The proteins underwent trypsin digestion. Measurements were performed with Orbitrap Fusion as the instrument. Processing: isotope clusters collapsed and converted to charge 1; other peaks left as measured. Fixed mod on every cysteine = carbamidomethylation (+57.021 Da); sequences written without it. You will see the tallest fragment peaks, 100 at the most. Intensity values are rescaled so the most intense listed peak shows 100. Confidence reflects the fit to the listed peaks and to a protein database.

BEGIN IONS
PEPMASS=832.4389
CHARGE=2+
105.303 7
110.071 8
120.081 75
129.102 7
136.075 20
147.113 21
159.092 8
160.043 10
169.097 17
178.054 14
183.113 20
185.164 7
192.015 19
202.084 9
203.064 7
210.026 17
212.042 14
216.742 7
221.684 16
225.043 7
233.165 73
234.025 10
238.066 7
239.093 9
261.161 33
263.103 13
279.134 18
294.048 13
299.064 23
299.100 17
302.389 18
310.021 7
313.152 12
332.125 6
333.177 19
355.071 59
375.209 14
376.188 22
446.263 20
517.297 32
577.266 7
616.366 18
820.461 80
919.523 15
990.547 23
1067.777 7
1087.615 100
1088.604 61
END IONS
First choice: IFDSNPAVGFVALGEK (prob. 99%)
Monoisotopic mass: 1662.8617 Da
Intensity explained: 56%
Bond coverage: 11 of 15
Neutral mass: 1662.863 Da
Ions assigned: 120.081 (immonium F), 129.102 (y1-H2O), 147.113 (y1), 169.097 (int(PA)), 202.084 (int(SN)), 203.064 (int(DS)), 233.165 (a2), 261.161 (b2), 263.103 (int(FD)), 333.177 (y3), 376.188 (b3), 446.263 (y4), 517.297 (y5), 577.266 (b5), 616.366 (y6), 820.461 (y8), 919.523 (y9), 990.547 (y10), 1087.615 (y11)